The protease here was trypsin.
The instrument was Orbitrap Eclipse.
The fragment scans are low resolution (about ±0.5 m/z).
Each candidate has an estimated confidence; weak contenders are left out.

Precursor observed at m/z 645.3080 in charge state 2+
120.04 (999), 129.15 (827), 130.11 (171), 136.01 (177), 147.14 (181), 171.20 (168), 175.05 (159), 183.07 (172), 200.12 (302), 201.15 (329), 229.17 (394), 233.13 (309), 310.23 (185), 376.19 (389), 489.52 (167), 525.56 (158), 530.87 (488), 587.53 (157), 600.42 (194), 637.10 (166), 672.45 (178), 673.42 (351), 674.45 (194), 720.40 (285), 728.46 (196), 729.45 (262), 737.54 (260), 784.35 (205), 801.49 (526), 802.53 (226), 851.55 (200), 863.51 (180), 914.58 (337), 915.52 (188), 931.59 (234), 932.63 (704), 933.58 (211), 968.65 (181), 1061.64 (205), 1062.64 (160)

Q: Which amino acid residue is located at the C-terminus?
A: K, lysine.

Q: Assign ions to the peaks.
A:
* 147.14 = y(1)
* 310.23 = y(2)
* 673.42 = y(5)
* 801.49 = y(6)
* 914.58 = y(7)
* 1061.64 = y(8)
* 229.17 = b(2)
* 376.19 = b(3)
* 489.52 = b(4)
* 851.55 = b(7)
* 129.15 = y(1)-H2O
* 784.35 = y(6)-NH3
* 600.42 = b(5)-NH3
* 201.15 = a(2)
* 120.04 = F immonium
* 674.45 = y(5) isotope
* 802.53 = y(6) isotope
* 915.52 = y(7) isotope
* 1062.64 = y(8) isotope

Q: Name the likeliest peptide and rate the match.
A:
* LDFIQSM[Oxidation]EYK - confident

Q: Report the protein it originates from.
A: Spindle assembly abnormal protein 6 N-terminal domain-containing protein (TGME49_301420, A0A125YIU0), residues 158 to 167.

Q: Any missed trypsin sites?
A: No.

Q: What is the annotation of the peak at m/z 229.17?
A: m/z 229.17: b(2), the first 2 residues (LD), charge 1+.

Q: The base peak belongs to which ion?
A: m/z: 120.04 | Ion: F immonium | Description: the immonium ion of phenylalanine